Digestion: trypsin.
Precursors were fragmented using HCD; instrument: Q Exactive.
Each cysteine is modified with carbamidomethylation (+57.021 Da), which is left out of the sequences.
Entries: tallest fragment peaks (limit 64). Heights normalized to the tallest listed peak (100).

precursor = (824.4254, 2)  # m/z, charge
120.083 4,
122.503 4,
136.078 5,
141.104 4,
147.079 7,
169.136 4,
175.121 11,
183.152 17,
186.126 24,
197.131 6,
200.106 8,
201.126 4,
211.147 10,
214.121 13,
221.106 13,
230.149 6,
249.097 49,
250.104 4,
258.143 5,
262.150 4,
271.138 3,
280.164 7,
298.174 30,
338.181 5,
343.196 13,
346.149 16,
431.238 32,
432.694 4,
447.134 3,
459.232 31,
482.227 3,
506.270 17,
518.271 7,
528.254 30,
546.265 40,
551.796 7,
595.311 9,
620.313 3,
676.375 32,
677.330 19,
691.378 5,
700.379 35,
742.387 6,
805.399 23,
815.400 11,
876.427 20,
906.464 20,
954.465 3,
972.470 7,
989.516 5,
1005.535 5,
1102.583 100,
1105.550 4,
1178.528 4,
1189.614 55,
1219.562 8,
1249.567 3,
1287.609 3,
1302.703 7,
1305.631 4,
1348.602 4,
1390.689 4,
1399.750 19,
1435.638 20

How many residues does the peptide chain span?
14 residues long.

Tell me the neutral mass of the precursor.
1646.836 Da, which is the difference m/z − 1.00728 multiplied by 2.

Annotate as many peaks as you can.
338.181: y2, 676.375: y5, 906.464: y7, 1005.535: y8, 1102.583: y9, 551.796: y9++, 1189.614: y10, 595.311: y10++, 1302.703: y11, 1399.750: y12, 700.379: y12++, 249.097: b2, 346.149: b3, 459.232: b4, 546.265: b5, 742.387: b7, 972.470: b9, 691.378: y12-H2O++, 528.254: b5-H2O, 954.465: b9-H2O, 431.238: a4, 518.271: a5, 280.164: internal-PIS-H2O, 298.174: internal-PIS

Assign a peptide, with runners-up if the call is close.
[-17.0265]-QHPISPVTEPLQYR
Match confidence: firm